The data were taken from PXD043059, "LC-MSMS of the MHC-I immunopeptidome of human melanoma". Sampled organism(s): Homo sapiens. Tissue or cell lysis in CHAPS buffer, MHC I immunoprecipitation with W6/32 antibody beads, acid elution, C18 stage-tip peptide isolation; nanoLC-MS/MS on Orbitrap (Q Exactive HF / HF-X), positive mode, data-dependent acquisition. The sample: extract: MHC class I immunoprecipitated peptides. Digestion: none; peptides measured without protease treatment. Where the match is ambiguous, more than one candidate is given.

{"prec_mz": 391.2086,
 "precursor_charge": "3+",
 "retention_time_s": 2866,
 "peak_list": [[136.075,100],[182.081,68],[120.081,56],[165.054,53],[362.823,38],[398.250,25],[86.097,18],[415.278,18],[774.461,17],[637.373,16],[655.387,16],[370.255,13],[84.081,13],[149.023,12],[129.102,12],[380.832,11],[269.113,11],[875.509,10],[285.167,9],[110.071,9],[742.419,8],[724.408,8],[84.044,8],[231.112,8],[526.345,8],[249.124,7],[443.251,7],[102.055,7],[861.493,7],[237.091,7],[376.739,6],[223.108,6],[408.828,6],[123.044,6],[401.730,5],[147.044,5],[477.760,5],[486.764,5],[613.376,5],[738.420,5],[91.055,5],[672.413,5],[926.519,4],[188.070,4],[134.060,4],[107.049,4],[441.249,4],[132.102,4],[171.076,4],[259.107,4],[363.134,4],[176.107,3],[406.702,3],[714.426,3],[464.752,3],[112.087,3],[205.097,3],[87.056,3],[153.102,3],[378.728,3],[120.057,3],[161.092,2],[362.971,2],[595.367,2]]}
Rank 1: RQLKEFTSY
Confidence in the match: 99%
Next best: nothing close
Precursor mass error: +0.6 ppm | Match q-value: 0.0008 | Organism: Homo sapiens | Precursor neutral mass: 1170.604 Da | Order not fixed by the main ion series: R1-Q2
Peaks accounted for: {"84.04": "imm(E-H2O)", "84.08": "imm(K-NH3)", "86.10": "imm(L/I)", "102.06": "imm(E)", "112.09": "imm(R-NH3)", "120.08": "imm(F)", "136.08": "imm(Y)", "182.08": "y1", "231.11": "internal-FT-H2O", "249.12": "internal-FT", "269.11": "y2", "285.17": "b2", "370.26": "a3", "398.25": "b3", "401.73": "b6(2+)", "443.25": "b7-H2O(2+)", "486.76": "b8-H2O(2+)", "526.35": "b4", "637.37": "b5-H2O", "655.39": "b5"}